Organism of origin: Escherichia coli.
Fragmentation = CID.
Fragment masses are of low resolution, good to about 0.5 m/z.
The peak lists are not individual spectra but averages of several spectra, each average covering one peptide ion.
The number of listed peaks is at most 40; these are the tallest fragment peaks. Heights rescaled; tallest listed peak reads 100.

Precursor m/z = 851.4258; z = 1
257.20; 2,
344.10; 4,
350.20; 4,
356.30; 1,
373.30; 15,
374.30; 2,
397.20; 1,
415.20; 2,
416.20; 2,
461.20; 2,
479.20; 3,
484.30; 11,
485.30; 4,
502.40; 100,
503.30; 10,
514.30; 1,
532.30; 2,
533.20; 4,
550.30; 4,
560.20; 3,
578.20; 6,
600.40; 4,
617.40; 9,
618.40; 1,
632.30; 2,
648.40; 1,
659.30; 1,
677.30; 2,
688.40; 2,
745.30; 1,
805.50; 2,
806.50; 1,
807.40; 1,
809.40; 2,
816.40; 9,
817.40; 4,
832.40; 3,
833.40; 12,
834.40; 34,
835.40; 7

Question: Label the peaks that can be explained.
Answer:
502.40,y4
834.40,precursor-17
373.30,y3
833.40,precursor-18
484.30,y4-18
503.30,y4 13C
617.40,y5
485.30,y4-18 13C
479.20,b4
461.20,b4-18
688.40,y6
374.30,y3 13C
618.40,y5 13C

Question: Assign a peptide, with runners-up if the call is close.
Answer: YADEVVR [firm, 99%]

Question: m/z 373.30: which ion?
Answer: The peak at m/z 373.30 comes from y3, that is, the last 3 residues (VVR), charge 1+.

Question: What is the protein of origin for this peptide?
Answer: Large ribosomal subunit protein uL6 (rplF, P0AG55), residues 164 to 170.

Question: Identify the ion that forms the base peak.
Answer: m/z 502.40 corresponds to y4, i.e. the last 4 residues (EVVR), charge 1+.